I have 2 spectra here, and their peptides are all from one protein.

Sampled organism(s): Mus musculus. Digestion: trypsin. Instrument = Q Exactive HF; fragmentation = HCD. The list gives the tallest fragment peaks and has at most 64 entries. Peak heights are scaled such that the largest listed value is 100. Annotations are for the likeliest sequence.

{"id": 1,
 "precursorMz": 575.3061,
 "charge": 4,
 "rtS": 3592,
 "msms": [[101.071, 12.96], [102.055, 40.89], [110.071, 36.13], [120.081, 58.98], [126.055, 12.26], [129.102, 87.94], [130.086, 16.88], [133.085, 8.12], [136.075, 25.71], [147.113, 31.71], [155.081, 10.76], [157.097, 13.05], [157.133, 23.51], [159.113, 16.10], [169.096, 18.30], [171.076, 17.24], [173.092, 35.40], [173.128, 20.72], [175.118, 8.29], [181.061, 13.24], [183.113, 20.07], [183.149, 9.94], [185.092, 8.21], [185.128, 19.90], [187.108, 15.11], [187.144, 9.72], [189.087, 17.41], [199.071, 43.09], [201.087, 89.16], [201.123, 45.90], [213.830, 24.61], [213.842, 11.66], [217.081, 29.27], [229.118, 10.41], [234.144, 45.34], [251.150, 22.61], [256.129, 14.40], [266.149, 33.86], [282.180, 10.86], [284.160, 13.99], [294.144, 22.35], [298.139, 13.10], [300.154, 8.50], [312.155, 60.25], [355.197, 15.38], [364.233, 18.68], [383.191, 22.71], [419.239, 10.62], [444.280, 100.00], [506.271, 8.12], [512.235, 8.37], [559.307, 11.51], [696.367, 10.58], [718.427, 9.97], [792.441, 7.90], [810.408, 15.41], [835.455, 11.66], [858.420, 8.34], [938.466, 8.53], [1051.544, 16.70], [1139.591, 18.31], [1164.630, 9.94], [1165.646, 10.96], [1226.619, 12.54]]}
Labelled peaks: 101.071 [immonium Q] | 102.055 [a1] | 110.071 [immonium H] | 129.102 [y1-H2O] | 130.086 [y1-NH3] | 147.113 [y1] | 189.087 [a2] | 199.071 [b2-H2O] | 217.081 [b2] | 234.144 [y2] | 256.129 [SPA internal] | 266.149 [VSP-H2O internal] | 282.180 [PAL internal] | 284.160 [VSP internal] | 300.154 [AEV internal] | 312.155 [b3-H2O] | 355.197 [VSPA internal] | 364.233 [LHL internal] | 383.191 [b4-H2O] | 419.239 [PALH internal] | 444.280 [y4] | 512.235 [b5-H2O] | 559.307 [y5] | 696.367 [y6] | 810.408 [y7] | 835.455 [y15++] | 938.466 [y8] | 1051.544 [y9] | 1164.630 [y10]
Best hit: ESLAEVSPALHLLQNHDPISK, confident

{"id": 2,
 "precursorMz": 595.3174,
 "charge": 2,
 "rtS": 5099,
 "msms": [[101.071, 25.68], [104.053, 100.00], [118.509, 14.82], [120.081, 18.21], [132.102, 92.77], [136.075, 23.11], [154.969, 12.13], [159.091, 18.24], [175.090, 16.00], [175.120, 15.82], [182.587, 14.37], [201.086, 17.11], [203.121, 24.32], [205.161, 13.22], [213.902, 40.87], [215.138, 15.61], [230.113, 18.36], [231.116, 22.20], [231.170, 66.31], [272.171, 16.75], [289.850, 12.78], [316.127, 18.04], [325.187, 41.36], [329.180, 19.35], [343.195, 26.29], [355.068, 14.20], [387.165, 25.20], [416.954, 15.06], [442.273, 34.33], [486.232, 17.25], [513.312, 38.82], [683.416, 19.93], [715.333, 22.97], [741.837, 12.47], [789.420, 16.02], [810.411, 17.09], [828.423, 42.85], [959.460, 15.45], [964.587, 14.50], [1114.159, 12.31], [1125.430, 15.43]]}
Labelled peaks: 101.071 [immonium Q] | 104.053 [immonium M] | 132.102 [y1] | 159.091 [immonium W] | 201.086 [EA internal] | 203.121 [MV-CO internal] | 215.138 [b2] | 230.113 [TQ internal] | 231.116 [MV internal] | 231.170 [y2] | 316.127 [WE internal] | 325.187 [b3-H2O] | 329.180 [TQV internal] | 343.195 [b3] | 387.165 [WEA internal] | 442.273 [b4] | 486.232 [VWEA internal] | 810.411 [b7-H2O] | 828.423 [b7] | 959.460 [b8]
Best hit: LTQVWEAMVL, confident

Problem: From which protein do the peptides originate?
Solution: Crystallin beta-gamma domain containing 1 (Crybg1, A0A0G2JG52).